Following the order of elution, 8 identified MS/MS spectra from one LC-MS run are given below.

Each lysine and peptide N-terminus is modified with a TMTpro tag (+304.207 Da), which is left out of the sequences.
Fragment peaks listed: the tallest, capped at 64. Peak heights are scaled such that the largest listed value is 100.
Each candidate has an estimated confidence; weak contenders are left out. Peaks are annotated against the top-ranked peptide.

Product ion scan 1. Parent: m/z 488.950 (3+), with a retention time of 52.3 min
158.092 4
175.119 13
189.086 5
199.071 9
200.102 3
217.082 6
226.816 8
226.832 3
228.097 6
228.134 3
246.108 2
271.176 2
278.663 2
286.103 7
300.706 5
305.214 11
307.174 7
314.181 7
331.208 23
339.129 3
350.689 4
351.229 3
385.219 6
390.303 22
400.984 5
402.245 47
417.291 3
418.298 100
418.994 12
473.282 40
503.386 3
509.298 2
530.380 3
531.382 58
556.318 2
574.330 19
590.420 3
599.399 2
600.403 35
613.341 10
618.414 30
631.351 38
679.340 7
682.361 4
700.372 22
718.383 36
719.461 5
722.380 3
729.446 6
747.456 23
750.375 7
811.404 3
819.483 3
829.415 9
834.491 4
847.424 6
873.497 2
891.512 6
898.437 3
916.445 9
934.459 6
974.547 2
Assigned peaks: 175.12 y1, 331.21 y3, 402.25 y4, 473.28 y5, 574.33 y6, 631.35 y7, 718.38 y8, 847.42 y9, 934.46 y10, 418.30 b1, 531.38 b2, 618.41 b3, 747.46 b4, 834.49 b5, 891.51 b6, 158.09 y1-NH3, 314.18 y3-NH3, 385.22 y4-NH3, 556.32 y6-H2O, 278.66 y6-H2O++, 613.34 y7-H2O, 307.17 y7-H2O++, 700.37 y8-H2O, 350.69 y8-H2O++, 829.42 y9-H2O, 916.45 y10-H2O, 600.40 b3-H2O, 729.45 b4-H2O, 873.50 b6-H2O, 974.55 b7-H2O, 390.30 a1, 503.39 a2, 590.42 a3, 719.46 a4, 189.09 internal SE-CO, 199.07 internal SE-H2O, 200.10 internal AAG, 217.08 internal SE, 228.10 internal SGT-H2O, 228.13 internal AGV, 246.11 internal SGT, 305.21 tag ion
Leading candidate: IISESGTAAGVR
Reliability: very strong, 99%
PTMs: only the fixed ones | Elemental formula: C56[13C]7H110N16[15N]2O21 | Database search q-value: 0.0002 | Stretches of unproven order: G10-V11

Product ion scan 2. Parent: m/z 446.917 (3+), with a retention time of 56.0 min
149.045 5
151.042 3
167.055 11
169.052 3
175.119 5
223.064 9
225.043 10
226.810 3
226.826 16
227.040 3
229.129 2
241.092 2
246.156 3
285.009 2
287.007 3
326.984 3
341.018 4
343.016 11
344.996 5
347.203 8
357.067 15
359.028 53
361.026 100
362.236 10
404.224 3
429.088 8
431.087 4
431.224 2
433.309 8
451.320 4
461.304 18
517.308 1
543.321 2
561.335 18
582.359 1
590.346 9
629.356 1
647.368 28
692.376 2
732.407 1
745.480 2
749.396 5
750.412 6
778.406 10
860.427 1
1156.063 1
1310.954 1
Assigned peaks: 175.12 y1, 246.16 y2, 347.20 y3, 561.34 y5, 692.38 y6, 749.40 y7, 362.24 b1, 461.30 b2, 590.35 b3, 647.37 b4, 778.41 b5, 229.13 y2-NH3, 431.22 y4-NH3, 543.32 y5-H2O, 860.43 y8-H2O, 629.36 b4-H2O, 433.31 a2, 750.41 a5
Leading candidate: GVEGMITTAR
Reliability: very strong, 99%
PTMs: only the fixed ones | Elemental formula: C50[13C]7H100N14[15N]2O18S | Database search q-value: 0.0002 | Stretches of unproven order: I6-T7

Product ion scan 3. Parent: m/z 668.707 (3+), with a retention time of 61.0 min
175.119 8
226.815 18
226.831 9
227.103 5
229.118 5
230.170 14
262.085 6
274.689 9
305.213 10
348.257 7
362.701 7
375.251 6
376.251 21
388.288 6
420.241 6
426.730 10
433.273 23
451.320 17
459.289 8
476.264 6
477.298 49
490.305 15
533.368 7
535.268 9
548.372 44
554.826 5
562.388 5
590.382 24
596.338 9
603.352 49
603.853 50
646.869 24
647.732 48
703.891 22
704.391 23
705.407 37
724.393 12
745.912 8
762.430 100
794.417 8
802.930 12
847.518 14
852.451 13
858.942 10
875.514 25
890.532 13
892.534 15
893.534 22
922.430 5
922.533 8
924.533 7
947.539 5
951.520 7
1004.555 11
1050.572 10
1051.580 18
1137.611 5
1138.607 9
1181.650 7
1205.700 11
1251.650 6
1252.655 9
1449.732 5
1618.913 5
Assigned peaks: 451.32 y1, 548.37 y2, 274.69 y2++, 433.27 b1, 596.34 b2, 724.39 b3, 852.45 b4, 951.52 b5, 305.21 tag ion
Leading candidate: QYQQVIDNYPK
Reliability: strong, 90%
PTMs: only the fixed ones | Elemental formula: C79[13C]14H144N18[15N]4O26 | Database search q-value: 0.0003 | Stretches of unproven order: I6-Y9
Further peaks fit a co-eluting peptide: ATIDGLENM[Oxidation]NSPEMVAAKR [z=4] - 175.12 y1, 477.30 b2, 590.38 b3, 705.41 b4, 762.43 b5, 875.51 b6, 1004.56 b7, 1205.70 y8

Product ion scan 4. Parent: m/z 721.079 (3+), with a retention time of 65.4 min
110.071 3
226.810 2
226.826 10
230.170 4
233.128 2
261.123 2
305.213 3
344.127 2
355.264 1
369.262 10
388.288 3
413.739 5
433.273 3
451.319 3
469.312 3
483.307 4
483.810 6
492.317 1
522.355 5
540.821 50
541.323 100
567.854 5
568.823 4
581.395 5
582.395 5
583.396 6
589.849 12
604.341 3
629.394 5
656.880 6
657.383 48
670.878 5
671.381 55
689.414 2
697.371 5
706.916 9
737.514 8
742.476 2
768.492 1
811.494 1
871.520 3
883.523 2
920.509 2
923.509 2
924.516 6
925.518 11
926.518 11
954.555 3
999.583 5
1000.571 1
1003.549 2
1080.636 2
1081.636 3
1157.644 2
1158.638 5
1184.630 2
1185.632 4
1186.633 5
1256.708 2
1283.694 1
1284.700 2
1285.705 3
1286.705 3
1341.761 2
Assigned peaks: 451.32 y1, 522.36 y2, 768.49 y4, 883.52 y5, 954.56 y6, 433.27 b2, 629.39 b4, 742.48 b5, 871.52 b6, 999.58 b7, 568.82 b8++, 604.34 b9++, 697.37 b11++, 110.07 Imm-H, 305.21 tag ion
Leading candidate: GAPVIEQHAADFVAK
Reliability: strong, 90%
PTMs: only the fixed ones | Elemental formula: C86[13C]14H159N21[15N]4O27 | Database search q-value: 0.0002 | Stretches of unproven order: G1-A2, P3-V4, F12-V13

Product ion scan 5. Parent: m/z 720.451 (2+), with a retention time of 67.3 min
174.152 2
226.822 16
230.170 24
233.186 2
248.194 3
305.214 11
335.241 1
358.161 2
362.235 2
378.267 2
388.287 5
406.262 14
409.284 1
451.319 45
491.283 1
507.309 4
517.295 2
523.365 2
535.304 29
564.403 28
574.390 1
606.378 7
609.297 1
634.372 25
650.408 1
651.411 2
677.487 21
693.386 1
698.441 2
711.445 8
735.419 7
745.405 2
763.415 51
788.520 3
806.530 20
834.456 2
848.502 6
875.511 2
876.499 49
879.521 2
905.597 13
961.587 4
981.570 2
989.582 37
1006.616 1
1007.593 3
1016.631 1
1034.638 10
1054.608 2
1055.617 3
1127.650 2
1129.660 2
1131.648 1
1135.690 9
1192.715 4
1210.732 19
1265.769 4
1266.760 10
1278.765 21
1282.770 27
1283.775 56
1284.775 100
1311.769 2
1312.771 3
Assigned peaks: 451.32 y1, 564.40 y2, 677.49 y3, 806.53 y4, 905.60 y5, 1034.64 y6, 406.26 b1, 535.30 b2, 634.37 b3, 763.42 b4, 876.50 b5, 989.58 b6, 788.52 y4-H2O, 1016.63 y6-H2O, 517.30 b2-H2O, 745.41 b4-H2O, 378.27 a1, 507.31 a2, 606.38 a3, 735.42 a4, 848.50 a5, 961.59 a6, 711.45 precursor-H2O++, 358.16 internal EVE, 305.21 tag ion
Leading candidate: TEVELLK
Reliability: very strong, 99%
PTMs: only the fixed ones | Elemental formula: C53[13C]14H116N10[15N]4O19 | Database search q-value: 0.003 | Stretches of unproven order: none

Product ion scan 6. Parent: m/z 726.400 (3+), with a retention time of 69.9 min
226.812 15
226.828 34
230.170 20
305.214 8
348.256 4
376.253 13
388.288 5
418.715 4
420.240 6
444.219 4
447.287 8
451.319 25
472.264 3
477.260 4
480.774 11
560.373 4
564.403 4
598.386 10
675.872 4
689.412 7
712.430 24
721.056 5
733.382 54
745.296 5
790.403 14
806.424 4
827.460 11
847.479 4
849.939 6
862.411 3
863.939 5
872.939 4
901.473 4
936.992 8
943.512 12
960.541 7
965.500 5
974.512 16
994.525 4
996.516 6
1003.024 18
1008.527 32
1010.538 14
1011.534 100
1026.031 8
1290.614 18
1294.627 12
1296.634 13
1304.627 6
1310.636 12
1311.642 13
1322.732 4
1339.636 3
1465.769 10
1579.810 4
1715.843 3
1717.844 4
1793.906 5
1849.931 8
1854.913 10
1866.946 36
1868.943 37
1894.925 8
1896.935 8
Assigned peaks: 451.32 y1, 598.39 y2, 712.43 y3, 827.46 y4, 901.47 y13++, 376.25 b1, 447.29 b2, 560.37 b3, 689.41 b4, 960.54 b6, 480.77 b6++, 675.87 b10++, 1465.77 b11, 733.38 b11++, 1579.81 b12, 790.40 b12++, 863.94 b13++, 943.51 b6-NH3, 472.26 b6-NH3++, 348.26 a1, 305.21 tag ion
Leading candidate: AAIERDFGSVDNFK
Reliability: very strong, 99%
PTMs: only the fixed ones | Elemental formula: C85[13C]14H155N21[15N]4O29 | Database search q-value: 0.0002 | Stretches of unproven order: R5-D6, F7-V10

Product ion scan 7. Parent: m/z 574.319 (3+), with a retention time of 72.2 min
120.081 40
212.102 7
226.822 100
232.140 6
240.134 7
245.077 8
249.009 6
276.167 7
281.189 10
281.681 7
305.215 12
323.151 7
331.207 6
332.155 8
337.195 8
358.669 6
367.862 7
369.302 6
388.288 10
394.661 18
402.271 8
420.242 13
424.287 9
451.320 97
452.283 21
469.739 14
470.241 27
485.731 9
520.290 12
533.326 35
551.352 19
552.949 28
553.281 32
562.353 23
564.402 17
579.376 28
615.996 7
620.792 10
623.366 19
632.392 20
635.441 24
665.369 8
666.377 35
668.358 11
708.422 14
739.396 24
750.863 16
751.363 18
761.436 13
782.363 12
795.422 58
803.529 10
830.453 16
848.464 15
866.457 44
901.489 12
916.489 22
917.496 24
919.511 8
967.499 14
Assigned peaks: 451.32 y1, 579.38 y2, 708.42 y3, 452.28 b1, 551.35 b2, 666.38 b3, 795.42 b4, 866.46 b5, 562.35 y2-NH3, 281.68 y2-NH3++, 424.29 a1, 120.08 Imm-F, 305.22 tag ion
Leading candidate: FVDEAFEQK
Reliability: very strong, 99%
PTMs: only the fixed ones | Elemental formula: C67[13C]14H123N13[15N]4O23 | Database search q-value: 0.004 | Stretches of unproven order: none
Further peaks fit a co-eluting peptide: DLVESAPAALK [z=3] - 533.33 b2, 564.40 y2, 632.39 b3, 635.44 y3, 761.44 b4, 803.53 y5, 848.46 b5, 919.51 b6

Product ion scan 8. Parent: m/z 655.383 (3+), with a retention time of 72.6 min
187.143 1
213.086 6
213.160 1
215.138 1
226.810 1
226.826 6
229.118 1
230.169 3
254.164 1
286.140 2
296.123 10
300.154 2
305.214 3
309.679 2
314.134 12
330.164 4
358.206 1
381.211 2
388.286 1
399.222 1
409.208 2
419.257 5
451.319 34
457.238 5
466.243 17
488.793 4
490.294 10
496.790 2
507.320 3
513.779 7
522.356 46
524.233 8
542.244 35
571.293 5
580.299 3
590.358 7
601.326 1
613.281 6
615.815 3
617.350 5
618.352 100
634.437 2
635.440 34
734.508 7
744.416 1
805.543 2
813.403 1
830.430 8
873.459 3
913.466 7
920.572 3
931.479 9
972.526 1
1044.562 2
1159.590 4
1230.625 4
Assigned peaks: 451.32 y1, 522.36 y2, 635.44 y3, 734.51 y4, 805.54 y5, 920.57 y6, 419.26 b1, 490.29 b2, 618.35 b3, 830.43 b5, 931.48 b6, 1044.56 b7, 1159.59 b8, 1230.63 b9, 601.33 b3-NH3, 813.40 b5-NH3, 913.47 b6-H2O, 590.36 a3, 187.14 internal TL-CO, 213.09 internal PD, 213.16 internal VL, 215.14 internal TL, 229.12 internal LD, 286.14 internal DAV, 296.12 internal PDT-H2O, 300.15 internal LDA, 314.13 internal PDT, 330.16 internal DTL, 399.22 internal LDAV, 542.24 internal PDTLD, 613.28 internal PDTLDA, 305.21 tag ion
Leading candidate: NAQPDTLDAVLAK
Reliability: very strong, 99%
PTMs: only the fixed ones | Elemental formula: C74[13C]14H148N18[15N]4O27 | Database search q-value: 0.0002 | Stretches of unproven order: P4-D5

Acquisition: Protein cleavage by trypsin. These spectra were measured on Orbitrap Fusion Lumos.